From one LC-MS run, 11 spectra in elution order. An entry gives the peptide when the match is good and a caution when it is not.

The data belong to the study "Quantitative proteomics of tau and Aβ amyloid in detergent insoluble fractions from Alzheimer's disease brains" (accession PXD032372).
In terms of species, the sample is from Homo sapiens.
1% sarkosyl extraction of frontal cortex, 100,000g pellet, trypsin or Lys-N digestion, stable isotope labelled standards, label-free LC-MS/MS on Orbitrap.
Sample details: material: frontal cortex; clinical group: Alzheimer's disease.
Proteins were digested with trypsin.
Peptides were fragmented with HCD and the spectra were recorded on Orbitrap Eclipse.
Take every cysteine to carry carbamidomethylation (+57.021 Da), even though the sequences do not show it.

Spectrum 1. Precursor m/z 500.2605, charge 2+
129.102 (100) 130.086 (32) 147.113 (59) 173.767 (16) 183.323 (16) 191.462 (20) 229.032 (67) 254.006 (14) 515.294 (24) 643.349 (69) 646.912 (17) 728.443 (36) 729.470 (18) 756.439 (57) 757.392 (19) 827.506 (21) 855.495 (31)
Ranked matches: unidentified

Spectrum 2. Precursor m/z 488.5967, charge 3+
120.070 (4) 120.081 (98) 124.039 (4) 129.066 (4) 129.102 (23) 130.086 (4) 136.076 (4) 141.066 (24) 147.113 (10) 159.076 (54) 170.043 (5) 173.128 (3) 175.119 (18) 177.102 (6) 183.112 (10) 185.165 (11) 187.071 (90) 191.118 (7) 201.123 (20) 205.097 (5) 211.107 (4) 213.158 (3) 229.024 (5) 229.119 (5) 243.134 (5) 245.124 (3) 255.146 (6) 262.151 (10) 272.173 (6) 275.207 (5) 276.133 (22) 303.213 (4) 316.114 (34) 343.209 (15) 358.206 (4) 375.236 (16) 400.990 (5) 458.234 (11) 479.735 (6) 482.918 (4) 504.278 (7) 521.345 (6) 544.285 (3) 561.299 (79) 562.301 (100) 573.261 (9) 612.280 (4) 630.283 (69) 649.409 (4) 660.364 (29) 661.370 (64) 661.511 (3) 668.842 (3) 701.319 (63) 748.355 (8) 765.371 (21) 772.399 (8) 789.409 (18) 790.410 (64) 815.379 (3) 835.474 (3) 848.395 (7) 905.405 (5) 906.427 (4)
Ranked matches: no peptide assigned
Seems to contain ions of: GEEVGELSR, charge 2, m/z 488.24; its peaks: 175.119 y1 | 187.071 b2 | 262.151 y2 | 316.114 b3 | 375.236 y3 | 504.278 y4 | 561.299 y5 | 660.364 y6 | 789.409 y7

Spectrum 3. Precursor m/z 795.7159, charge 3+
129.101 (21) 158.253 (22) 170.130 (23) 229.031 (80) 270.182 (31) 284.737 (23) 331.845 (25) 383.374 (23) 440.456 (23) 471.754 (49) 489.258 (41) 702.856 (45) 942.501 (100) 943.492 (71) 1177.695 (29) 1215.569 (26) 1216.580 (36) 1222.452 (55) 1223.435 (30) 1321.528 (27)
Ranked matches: no confident match

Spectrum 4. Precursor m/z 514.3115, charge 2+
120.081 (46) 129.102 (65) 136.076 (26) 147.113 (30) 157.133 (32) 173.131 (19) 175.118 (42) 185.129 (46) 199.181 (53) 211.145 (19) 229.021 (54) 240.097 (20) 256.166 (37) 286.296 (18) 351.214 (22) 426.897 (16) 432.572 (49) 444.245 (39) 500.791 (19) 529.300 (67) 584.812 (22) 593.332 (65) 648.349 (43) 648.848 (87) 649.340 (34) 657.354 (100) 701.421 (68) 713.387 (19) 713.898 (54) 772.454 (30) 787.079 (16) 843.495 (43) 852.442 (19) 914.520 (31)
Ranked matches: {"LAAAPLSVASK": "95%"}
Explained intensity: 28%
Order not fixed by the main ion series: L1-A2, P5-S10
Explained peaks: 129.102 y1-H2O | 147.113 y1 | 157.133 a2 | 185.129 b2 | 256.166 b3 | 351.214 y7 2+ | 701.421 y7 | 772.454 y8 | 843.495 y9

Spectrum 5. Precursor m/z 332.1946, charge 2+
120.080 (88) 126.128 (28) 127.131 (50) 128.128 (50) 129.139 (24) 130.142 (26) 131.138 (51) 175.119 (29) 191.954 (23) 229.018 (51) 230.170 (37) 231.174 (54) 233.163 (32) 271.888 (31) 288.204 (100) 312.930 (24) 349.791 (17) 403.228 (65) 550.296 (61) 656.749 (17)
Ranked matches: unassigned

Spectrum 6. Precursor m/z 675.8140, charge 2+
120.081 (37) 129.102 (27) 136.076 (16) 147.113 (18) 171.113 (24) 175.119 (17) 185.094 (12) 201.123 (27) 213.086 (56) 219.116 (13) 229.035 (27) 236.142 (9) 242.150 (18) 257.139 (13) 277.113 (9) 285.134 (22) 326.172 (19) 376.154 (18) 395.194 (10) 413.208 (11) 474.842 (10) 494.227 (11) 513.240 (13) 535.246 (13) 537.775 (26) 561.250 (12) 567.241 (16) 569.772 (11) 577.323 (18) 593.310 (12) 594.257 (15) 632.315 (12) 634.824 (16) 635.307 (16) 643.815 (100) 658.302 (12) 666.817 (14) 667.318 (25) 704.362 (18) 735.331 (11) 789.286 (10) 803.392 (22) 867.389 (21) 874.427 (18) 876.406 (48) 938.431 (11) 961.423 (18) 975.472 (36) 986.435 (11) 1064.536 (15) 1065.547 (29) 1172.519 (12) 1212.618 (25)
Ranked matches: {"DLM(+15.99)VGDEASELR": "70%"}
Explained peaks: 175.119 y1 | 201.123 a2 | 376.154 b3 | 643.815 parent-CH4SO 2+ | 704.362 y6 | 876.406 y8 | 975.472 y9

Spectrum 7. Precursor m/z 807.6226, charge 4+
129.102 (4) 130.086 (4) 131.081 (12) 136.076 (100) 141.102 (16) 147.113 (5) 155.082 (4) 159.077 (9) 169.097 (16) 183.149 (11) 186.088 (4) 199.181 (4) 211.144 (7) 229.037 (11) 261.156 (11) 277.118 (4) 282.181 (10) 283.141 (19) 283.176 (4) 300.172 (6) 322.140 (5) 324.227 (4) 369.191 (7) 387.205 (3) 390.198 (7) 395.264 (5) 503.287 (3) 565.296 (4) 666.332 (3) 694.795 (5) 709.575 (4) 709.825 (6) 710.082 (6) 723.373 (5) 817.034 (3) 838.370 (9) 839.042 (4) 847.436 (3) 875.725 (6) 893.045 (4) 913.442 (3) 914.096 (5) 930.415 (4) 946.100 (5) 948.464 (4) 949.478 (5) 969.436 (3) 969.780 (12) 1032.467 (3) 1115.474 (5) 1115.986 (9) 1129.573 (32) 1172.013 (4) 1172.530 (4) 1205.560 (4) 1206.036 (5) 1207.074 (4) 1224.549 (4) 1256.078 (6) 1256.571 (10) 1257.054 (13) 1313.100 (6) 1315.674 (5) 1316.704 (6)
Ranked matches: no confident match

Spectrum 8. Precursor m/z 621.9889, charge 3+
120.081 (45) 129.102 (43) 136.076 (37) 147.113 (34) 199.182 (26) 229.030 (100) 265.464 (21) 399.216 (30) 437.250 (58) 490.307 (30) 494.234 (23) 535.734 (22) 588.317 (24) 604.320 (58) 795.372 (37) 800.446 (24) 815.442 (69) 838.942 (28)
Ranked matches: no peptide assigned

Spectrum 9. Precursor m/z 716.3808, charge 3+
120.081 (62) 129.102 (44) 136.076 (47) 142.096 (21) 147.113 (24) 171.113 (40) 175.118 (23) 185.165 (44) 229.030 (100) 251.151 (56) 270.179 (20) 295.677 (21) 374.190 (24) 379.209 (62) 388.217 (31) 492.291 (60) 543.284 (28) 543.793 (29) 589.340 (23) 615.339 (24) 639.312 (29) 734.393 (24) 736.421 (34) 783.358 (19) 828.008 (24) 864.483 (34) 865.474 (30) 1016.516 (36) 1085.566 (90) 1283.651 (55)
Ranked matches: {"LHQLPFQPTPDELHFLSK": "90%"}
Explained intensity: 49%
Order not fixed by the main ion series: L1-H2, P8-T9, P10-S17
Explained peaks: 120.081 immonium F | 129.102 y1-H2O | 147.113 y1 | 251.151 b2 | 379.209 b3 | 492.291 b4 | 543.284 y9 2+ | 589.340 b5 | 736.421 b6 | 864.483 b7 | 1085.566 y9 | 1283.651 y11

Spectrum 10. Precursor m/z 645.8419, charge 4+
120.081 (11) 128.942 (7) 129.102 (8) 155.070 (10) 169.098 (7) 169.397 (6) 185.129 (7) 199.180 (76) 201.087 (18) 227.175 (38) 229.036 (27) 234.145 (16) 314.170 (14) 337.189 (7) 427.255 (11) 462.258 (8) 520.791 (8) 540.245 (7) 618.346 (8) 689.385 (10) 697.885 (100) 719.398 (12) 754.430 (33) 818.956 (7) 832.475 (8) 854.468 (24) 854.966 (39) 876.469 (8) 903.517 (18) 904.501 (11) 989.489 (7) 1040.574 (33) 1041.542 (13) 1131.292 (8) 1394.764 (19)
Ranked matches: {"ALEQLNGFELAGRPMRVGHVTER": "60%"}
Explained peaks: 120.081 immonium F | 185.129 b2 | 314.170 b3 | 697.885 y12 2+ | 854.468 y15 2+ | 854.966 y15 2+ isotope | 1394.764 y12

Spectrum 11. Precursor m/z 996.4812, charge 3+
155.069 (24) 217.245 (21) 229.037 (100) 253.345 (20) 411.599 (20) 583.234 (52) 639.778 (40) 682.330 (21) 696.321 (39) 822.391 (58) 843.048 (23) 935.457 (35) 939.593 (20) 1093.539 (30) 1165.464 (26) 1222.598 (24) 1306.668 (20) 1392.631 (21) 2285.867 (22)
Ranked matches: {"M(+15.99)RECDGLTDALLYVIQSALGSSEIDSK": "60%"}
Explained peaks: 583.234 b10 2+ | 639.778 b11 2+ | 696.321 b12 2+ | 822.391 y8 | 1093.539 y11 | 1165.464 b10